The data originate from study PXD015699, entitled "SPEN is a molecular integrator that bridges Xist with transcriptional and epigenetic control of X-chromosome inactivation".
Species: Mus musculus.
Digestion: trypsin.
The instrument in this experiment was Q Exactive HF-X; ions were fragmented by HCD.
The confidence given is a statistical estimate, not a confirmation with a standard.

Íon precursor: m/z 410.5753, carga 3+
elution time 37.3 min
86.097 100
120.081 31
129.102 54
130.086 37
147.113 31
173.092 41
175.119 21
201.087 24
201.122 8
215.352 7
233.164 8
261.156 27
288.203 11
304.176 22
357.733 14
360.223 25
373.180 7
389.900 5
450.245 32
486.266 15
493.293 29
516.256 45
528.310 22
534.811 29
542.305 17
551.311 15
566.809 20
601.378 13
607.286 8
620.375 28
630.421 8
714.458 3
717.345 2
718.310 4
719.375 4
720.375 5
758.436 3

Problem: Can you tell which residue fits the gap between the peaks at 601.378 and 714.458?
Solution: The interval measures 113.080 and matches leucine or isoleucine (L/I), residue mass 113.084.

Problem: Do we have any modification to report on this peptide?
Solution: None.

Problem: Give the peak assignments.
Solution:
  86.097 imm. L/I
  120.081 imm. F
  129.102 y1-H2O
  130.086 y1-NH3
  147.113 y1
  304.176 b2
  357.733 y6++
  450.245 b7++
  516.256 b4
  542.305 b9++
  601.378 y5
  714.458 y6

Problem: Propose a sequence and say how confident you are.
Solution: {"RFPDLNRLAK": "99%"}

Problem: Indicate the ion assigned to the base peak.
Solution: At m/z 86.097 the ion is imm. L/I, which denotes the immonium ion of leucine or isoleucine.

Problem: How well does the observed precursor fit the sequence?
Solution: The calculated m/z equals 410.5753; accordingly, the error equals 0.0 ppm.

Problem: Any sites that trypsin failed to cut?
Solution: Count: 2. Location: after R1 and R7.